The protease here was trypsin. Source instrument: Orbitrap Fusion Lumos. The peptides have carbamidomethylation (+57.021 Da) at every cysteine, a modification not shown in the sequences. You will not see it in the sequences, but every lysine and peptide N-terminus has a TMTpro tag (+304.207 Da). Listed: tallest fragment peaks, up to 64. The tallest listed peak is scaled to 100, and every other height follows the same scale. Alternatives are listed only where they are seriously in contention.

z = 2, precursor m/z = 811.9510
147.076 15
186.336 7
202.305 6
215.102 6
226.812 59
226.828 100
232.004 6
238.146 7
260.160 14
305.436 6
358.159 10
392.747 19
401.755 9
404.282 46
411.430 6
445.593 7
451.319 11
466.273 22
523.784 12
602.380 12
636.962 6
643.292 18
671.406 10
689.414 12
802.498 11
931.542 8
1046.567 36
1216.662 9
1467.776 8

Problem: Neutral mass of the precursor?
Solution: Mass (neutral) 1621.887 Da, computed as (m/z − 1.00728) × 2.

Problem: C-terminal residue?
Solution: Glutamine, written Q.

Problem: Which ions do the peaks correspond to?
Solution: 147.076 = y1; 260.160 = y2; 358.159 = internal LED; 404.282 = b1; 602.380 = b3; 643.292 = internal PTSLED; 671.406 = b4-H2O; 689.414 = b4; 802.498 = b5; 931.542 = b6; 1046.567 = b7; 1216.662 = b9

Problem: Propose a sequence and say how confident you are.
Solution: VPTSLEDVAFLQ (99%)

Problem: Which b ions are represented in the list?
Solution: b1, b3, b4, b5, b6, b7 and b9.

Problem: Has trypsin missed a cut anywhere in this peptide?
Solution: None.

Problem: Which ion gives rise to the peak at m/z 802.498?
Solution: That peak, m/z 802.498, is b5: the first 5 residues (VPTSL), charge 1+.

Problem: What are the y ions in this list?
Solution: y1 and y2.